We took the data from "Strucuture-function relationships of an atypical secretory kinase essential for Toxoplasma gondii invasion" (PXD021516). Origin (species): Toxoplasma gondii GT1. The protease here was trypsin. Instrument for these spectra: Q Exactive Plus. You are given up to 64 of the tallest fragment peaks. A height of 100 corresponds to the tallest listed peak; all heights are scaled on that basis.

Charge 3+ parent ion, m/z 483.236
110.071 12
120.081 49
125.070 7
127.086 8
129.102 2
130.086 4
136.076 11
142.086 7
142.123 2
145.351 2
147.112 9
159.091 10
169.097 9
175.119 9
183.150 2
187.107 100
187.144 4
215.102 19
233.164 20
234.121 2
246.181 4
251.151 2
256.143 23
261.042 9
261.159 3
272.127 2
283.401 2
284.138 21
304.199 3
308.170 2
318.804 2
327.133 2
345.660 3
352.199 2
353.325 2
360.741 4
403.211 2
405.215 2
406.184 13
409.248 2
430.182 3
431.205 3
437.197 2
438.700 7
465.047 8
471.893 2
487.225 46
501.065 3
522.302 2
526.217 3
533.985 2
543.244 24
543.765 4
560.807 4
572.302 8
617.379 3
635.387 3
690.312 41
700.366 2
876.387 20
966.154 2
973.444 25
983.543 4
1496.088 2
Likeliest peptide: DVFLPWFHAC(cam)R - secure, 99%
PTMs: carbamidomethylation on C10
Elemental formula: C69H94N18O15S
Calculated monoisotopic mass: 1446.6867 Da
Intensity explained: 77%
Backbone bonds with an ion: 8 of 10
From protein: isoleucine--tRNA ligase (TGGT1_207640, S7UJP0)
Taxon: Toxoplasma gondii
Measured neutral mass: 1446.686 Da
Annotated peaks: 110.07 is Imm-H, 120.08 is Imm-F, 159.09 is Imm-W, 175.12 is y1, 187.11 is a2, 215.10 is b2, 233.16 is internal FL-28, 256.14 is internal PW-28, 261.16 is internal FL, 272.13 is y4^2, 284.14 is internal PW, 345.66 is y5^2, 406.18 is y3, 430.18 is y6-17^2, 431.21 is internal PWF, 438.70 is y6^2, 487.23 is y7^2, 526.22 is y4-17, 543.24 is y4, 543.77 is y8^2, 572.30 is b5, 690.31 is y5, 876.39 is y6, 973.44 is y7